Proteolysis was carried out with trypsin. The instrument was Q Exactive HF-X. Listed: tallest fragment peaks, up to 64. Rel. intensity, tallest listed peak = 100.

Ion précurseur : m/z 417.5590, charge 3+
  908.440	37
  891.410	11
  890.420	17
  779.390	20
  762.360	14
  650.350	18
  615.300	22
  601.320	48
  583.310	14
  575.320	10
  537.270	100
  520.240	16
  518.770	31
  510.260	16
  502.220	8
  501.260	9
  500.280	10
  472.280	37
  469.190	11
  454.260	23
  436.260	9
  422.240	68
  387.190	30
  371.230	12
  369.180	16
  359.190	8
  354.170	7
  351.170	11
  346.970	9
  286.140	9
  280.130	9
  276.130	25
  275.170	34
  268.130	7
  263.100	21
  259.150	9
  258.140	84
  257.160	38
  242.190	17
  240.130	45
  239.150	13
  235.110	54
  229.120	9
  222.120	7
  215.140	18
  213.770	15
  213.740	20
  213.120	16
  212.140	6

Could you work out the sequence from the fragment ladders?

Precursor m/z 417.5590 at 3+ works out to 1249.655 Da neutral mass.

y ladder from the C-terminus, baseline water + proton = 19.018:
y2 275.170: +256.152 = a gap that fits K + Q (order open)
y3 422.240: +147.070 = F
y4 537.270: +115.030 = D
y5 650.350: +113.080 = L/I
y6 779.390: +129.040 = E
y7 908.440: +129.050 = E
Delta (MH+ - last y): 342.22 = a gap that this step does not resolve

The b ions, taken from the N-terminus, build up from a proton (1.007):
b2 215.140: +214.133 = a gap that fits L/I + T (order open)
b4 472.280: +257.140 = a gap that fits E + K, or R + T (order open)
b5 601.320: +129.040 = E

b 215.140 plus y 908.440 differs from the neutral mass plus two protons by 128.09 = K

What the steps support is {214.133}KEELDF{256.152}; they leave the rest open. Read L as L or I.

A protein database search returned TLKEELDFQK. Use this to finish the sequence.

214.133 Da is TL, whose residues add up to 214.132.
256.152 Da is QK, whose residues add up to 256.154.
Calculated mass 1249.655 Da; observed 1249.655 Da.

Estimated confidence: firm
Fragment assignments: {"215.140": "b2", "229.120": "internal-LD", "257.160": "y2-H2O", "258.140": "y2-NH3", "275.170": "y2", "369.180": "internal-KEE-H2O", "371.230": "internal-LKE", "387.190": "internal-KEE", "422.240": "y3", "454.260": "b4-H2O", "472.280": "b4", "510.260": "y8-NH3++", "518.770": "y8++", "520.240": "y4-NH3", "537.270": "y4", "575.320": "y9++", "583.310": "b5-H2O", "601.320": "b5", "650.350": "y5", "762.360": "y6-NH3", "779.390": "y6", "890.420": "y7-H2O", "891.410": "y7-NH3", "908.440": "y7"}